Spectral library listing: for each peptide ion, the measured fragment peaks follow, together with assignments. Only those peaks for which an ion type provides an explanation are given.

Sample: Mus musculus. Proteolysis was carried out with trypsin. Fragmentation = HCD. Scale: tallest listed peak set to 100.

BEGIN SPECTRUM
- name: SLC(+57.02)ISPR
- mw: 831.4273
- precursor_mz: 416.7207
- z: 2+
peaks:
70.066 [44] = immonium P / 86.097 [79] = immonium L/I / 112.087 [6] = immonium R-NH3 / 133.043 [20] = immonium C(cam) /
158.093 [9] = y1-NH3 / 173.128 [100] = a2 / 175.119 [57] = y1 / 183.113 [5] = b2-H2O /
201.124 [30] = b2 / 255.147 [9] = y2-NH3 / 272.173 [13] = y2 / 316.664 [7] = y5 2+ /
359.204 [16] = y3 / 361.155 [8] = b3 / 472.288 [14] = y4 / 632.318 [20] = y5
END SPECTRUM
Reliability: 0.98

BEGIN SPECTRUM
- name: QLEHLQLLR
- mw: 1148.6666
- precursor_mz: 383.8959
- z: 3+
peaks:
84.045 [32] = immonium E-H2O / 86.097 [100] = immonium L/I / 101.072 [13] = a1 / 102.055 [12] = immonium E /
110.072 [42] = immonium H / 158.092 [7] = y1-NH3 / 175.119 [58] = y1 / 224.140 [13] = b2-H2O /
225.123 [12] = b2-NH3 / 242.149 [7] = b2 / 245.624 [12] = b4-H2O 2+ / 271.177 [7] = y2-NH3 /
288.202 [38] = y2 / 353.179 [13] = b3-H2O / 377.892 [33] = precursor-H2O 3+ / 380.194 [8] = LEH internal /
381.736 [7] = y6-NH3 2+ / 390.248 [25] = y6 2+ / 401.287 [55] = y3 / 445.765 [14] = y7-H2O 2+ /
446.260 [11] = y7-NH3 2+ / 454.768 [7] = y7 2+ / 490.240 [23] = b4-H2O / 491.228 [25] = b4-NH3 /
512.320 [30] = y4-NH3 / 529.346 [44] = y4 / 604.307 [7] = b5-NH3 / 621.333 [10] = b5 /
642.429 [32] = y5
END SPECTRUM
Reliability: 0.99

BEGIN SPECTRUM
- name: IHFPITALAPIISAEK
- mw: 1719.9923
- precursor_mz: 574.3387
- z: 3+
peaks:
120.081 [54] = immonium F / 129.102 [29] = y1-H2O / 130.086 [16] = y1-NH3 / 147.113 [25] = y1 /
251.150 [12] = b2 / 258.145 [8] = y2-H2O / 324.227 [10] = PII internal / 347.193 [12] = y3 /
355.206 [8] = b6 2+ / 379.225 [36] = y7 2+ / 381.715 [8] = b7-H2O 2+ / 383.229 [8] = PITA internal /
390.725 [9] = b7 2+ / 398.219 [30] = b3 / 434.226 [25] = y4 / 547.309 [36] = y5 /
611.340 [10] = PIISAE internal / 660.392 [17] = y6 / 691.387 [17] = b6-H2O / 757.445 [100] = y7 /
762.435 [19] = b7-H2O / 780.441 [64] = b7 / 828.475 [23] = y8
END SPECTRUM
Reliability: 0.99